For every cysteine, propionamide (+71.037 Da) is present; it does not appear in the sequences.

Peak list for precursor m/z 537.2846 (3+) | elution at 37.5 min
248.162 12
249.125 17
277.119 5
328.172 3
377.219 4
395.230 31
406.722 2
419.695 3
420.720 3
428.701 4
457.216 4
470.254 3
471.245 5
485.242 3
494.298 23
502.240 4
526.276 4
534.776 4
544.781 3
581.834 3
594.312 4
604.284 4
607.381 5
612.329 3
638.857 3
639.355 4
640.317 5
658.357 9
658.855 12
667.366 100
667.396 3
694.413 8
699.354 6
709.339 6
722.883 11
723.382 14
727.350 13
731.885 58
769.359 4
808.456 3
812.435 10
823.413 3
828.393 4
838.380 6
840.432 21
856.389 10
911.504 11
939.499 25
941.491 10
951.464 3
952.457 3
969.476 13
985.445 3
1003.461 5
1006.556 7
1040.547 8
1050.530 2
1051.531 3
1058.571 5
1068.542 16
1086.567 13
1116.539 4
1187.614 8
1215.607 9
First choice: FEGNRPTNSIVFTK
Estimated confidence: 0.99
Other contenders: none in contention
Elemental formula: C72H112N20O22
Monoisotopic mass: 1608.8260 Da
Mass error: +3.7 ppm
Matched intensity: 61%
Protein: Glucose-6-phosphate isomerase (GPI, P06744)
Measured neutral mass: 1608.832 Da
Marked peaks: 667.366 y12^2; 731.885 y13^2; 395.230 y3; 494.298 y4; 249.125 a2; 723.382 y13-NH3^2; 658.855 y12-NH3^2; 248.162 y2; 722.883 y13-H2O^2; 658.357 y12-H2O^2; 1215.607 b11; 694.413 y6; 1187.614 a11; 1006.556 y9; 1003.461 b9; 277.119 b2; 607.381 y5; 604.284 b5; 1116.539 b10; 639.355 y11^2 isotope; 377.219 y3-H2O; 457.216 int(EGNR); 502.240 b9^2; 808.456 y7; 328.172 int(GNR); 985.445 b9-H2O; 638.857 y11^2; 581.834 y10^2

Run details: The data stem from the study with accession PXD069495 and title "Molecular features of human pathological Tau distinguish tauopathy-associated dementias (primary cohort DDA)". Sampled organism(s): Homo sapiens. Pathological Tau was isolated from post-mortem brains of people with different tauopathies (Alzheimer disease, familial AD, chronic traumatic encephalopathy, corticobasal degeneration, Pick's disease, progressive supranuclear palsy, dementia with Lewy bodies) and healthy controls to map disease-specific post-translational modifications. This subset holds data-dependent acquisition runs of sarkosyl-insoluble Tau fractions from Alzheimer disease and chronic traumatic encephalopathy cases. The sample: material: cerebral cortex; clinical group: Alzheimer disease; extract: sarkosyl-insoluble fraction. The peptides come from proteins digested with trypsin. Acquisition was done on timsTOF Pro.